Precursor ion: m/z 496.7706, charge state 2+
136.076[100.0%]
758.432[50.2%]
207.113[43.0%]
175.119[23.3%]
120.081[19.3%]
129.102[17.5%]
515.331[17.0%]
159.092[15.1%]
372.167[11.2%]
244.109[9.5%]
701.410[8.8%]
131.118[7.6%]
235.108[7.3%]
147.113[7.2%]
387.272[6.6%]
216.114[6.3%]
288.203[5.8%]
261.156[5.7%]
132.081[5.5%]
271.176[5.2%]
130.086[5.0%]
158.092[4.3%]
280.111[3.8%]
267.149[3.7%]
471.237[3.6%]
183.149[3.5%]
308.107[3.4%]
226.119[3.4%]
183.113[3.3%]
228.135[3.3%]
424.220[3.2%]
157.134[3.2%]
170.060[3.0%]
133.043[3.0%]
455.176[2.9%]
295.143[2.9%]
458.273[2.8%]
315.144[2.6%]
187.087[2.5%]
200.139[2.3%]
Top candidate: AYGWQVLR
How sure: 99%
Not ruled out: none
Share of listed intensity explained: 74%
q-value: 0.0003
Protein match: Transketolase (tkt, Q73N48)
Residues: 208-215
Species: Treponema denticola
Measured neutral mass: 991.527 Da
Order not fixed by the main ion series: A1-Y2
Marked peaks:
175.119	y_1
288.203	y_2
387.272	y_3
515.331	y_4
701.410	y_5
758.432	y_6
235.108	b_2
158.092	y_1-NH3
271.176	y_2-NH3
207.113	a_2
200.139	internal-QV-CO
216.114	internal-GW-CO
228.135	internal-QV
244.109	internal-GW
315.144	internal-WQ
372.167	internal-GWQ
471.237	internal-GWQV
136.076	imm. Y
159.092	imm. W

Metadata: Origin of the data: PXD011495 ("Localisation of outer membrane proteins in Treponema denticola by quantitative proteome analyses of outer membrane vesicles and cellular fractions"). Derived from Treponema denticola ATCC 35405. The peptides result from digestion with trypsin. The peptide ions were fragmented by HCD; the mass spectrometer was Q Exactive.